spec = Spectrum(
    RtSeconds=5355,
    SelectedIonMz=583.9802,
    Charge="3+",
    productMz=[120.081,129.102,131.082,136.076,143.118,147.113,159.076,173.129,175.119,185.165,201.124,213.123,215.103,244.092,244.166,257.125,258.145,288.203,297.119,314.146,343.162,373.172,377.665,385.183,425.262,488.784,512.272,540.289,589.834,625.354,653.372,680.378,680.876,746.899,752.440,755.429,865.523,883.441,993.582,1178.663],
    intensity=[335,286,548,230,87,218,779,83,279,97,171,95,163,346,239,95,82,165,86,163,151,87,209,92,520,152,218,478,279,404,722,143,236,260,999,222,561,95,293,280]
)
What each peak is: y1+ 175.119, y2+ 288.203, y3+ 425.262, y4+ 540.289, y5+ 653.372, y6+ 752.440, y7+ 865.523, y8+ 993.582, y11+ 1178.663, y11++ 589.834, y12++ 625.354, y14++ 746.899, b2+ 159.076, b3+ 258.145, b4+ 373.172, y8-NH3++ 488.784, y13-H2O++ 680.378, y13-NH3++ 680.876, a2+ 131.082, VD internal 215.103, DQ internal 244.092, QAG internal 257.125, QAGG internal 314.146, VDQ internal 343.162
Best candidate: SAVDQAGGAQIVIDHLR
Chance of being right: 99%
Modifications: none
Precursor mass error: +1.0 ppm
Matched intensity: 75%
Backbone bonds with an ion: 13 of 16
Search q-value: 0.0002
From protein: Rap1 GTPase-GDP dissociation stimulator 1 (RAP1GDS1, P52306)
Residues: 125-141
Residues the ladder does not order: S1-A2, G7-A9

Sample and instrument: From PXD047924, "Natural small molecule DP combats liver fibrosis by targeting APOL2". The sample derives from Homo sapiens. Sample details: strain: LX-2; material: hepatic stellate cell lysate (in vitro labeling); comparison: 10 µM DP-PT probe versus no-probe control. The peptides result from digestion with trypsin. Acquired on Q Exactive with HCD.